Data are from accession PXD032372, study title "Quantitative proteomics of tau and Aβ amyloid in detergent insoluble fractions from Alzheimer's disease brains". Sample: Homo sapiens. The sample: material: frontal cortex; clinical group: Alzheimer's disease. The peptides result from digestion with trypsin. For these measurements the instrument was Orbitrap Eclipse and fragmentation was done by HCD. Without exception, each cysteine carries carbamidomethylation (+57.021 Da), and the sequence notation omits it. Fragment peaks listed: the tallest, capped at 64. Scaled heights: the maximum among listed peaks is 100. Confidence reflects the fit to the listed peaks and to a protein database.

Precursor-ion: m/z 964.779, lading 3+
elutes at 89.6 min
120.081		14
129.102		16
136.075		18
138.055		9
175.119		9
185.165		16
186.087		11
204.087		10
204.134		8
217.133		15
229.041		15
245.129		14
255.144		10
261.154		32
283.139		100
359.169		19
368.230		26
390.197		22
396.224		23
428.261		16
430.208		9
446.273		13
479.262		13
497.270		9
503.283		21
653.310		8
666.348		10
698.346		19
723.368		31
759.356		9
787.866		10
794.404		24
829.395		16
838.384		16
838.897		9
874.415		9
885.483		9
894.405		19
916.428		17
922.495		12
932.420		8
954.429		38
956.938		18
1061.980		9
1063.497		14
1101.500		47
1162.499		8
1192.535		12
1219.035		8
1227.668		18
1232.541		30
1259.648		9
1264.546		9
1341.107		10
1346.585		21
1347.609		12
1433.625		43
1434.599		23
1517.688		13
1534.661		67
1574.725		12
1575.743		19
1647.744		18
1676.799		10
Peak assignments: 698.346 -> y6+ | 916.428 -> y8+ | 185.165 -> a2+ | 428.261 -> y4-H2O+ | 829.395 -> y7+ | 838.384 -> y15++ | 120.081 -> immonium F | 1063.497 -> y9+ | 1517.688 -> y13+ | 446.273 -> y4+ | 1192.535 -> y10+ | 1574.725 -> y14+ | 787.866 -> y14++ | 175.119 -> y1+ | 759.356 -> y13++ | 653.310 -> y11++
Sequences that fit:
- VLPFNAETCNATGPDLEFSMHDGTIR	0.90
PTMs: only the fixed ones; Chemical formula: C124H190N34O42S2; Calculated mass: 2891.3218 Da; Share of listed intensity explained: 19%; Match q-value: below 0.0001; Taxon: Homo sapiens; Precursor neutral mass: 2891.315 Da; Order not shown by the fragments: V1-A11, P14-D15, H21-D22, G23-I25